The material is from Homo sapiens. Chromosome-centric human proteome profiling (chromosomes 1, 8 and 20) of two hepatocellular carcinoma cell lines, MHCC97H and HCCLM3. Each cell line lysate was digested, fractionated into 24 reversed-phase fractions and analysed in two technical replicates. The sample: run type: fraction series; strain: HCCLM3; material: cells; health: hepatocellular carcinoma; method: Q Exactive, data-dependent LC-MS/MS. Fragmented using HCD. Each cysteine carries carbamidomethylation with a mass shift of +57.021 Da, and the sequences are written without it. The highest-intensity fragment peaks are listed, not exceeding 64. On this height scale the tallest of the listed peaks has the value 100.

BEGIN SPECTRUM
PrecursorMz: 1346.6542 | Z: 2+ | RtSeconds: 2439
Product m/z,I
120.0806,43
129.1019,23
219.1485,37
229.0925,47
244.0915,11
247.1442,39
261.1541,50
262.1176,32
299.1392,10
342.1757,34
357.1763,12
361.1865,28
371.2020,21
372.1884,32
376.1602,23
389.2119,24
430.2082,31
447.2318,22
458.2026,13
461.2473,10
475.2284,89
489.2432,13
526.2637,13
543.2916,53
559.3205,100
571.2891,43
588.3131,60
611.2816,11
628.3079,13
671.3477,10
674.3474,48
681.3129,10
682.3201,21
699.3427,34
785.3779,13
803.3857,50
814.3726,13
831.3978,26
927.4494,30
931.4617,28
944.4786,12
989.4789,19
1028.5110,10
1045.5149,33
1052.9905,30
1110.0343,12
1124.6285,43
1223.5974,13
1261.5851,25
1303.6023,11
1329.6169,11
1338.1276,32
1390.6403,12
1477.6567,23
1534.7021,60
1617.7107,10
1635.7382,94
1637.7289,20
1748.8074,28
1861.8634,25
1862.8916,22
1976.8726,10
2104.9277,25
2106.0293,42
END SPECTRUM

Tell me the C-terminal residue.
Lysine, written K.

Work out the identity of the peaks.
m/z 120.0806: immonium F
m/z 129.1019: y1-H2O
m/z 219.1485: a2
m/z 229.0925: int(NN)
m/z 244.0915: int(EN)
m/z 247.1442: b2
m/z 261.1541: y2
m/z 262.1176: int(FN)
m/z 342.1757: int(NNI)
m/z 357.1763: int(IGAD)
m/z 361.1865: b3
m/z 371.2020: y3-H2O
m/z 372.1884: y3-NH3
m/z 376.1602: int(FNN)
m/z 389.2119: y3
m/z 447.2318: a4
m/z 458.2026: b4-NH3
m/z 475.2284: b4
m/z 489.2432: int(FNNI)
m/z 559.3205: y5
m/z 571.2891: b5-NH3
m/z 588.3131: b5
m/z 628.3079: b6-NH3
m/z 674.3474: y6
m/z 699.3427: b7-NH3
m/z 785.3779: y7-H2O
m/z 803.3857: y7
m/z 814.3726: b8-NH3
m/z 831.3978: b8
m/z 927.4494: b9-NH3
m/z 931.4617: y17(2+)
m/z 944.4786: b9
m/z 1028.5110: y9-NH3
m/z 1045.5149: y9
m/z 1052.9905: y20(2+)
m/z 1223.5974: y23(2+)
m/z 1261.5851: y11
m/z 1338.1276: parent-NH3(2+)
m/z 1390.6403: y12
m/z 1477.6567: y13
m/z 1534.7021: y14
m/z 1617.7107: y15-H2O
m/z 1635.7382: y15
m/z 1748.8074: y16

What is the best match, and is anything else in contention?
VFNNIGADLLTGSESENKEDGLQNK
Estimated probability: 99%
Also possible: none found

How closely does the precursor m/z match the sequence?
Error -1.8 ppm vs. calculated m/z 1346.6567.

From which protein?
SCY1-like protein 2 (SCYL2, Q6P3W7), residues 648 to 672.

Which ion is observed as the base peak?
For m/z 559.3205, the assignment is y5: the last 5 residues (GLQNK), charge 1+.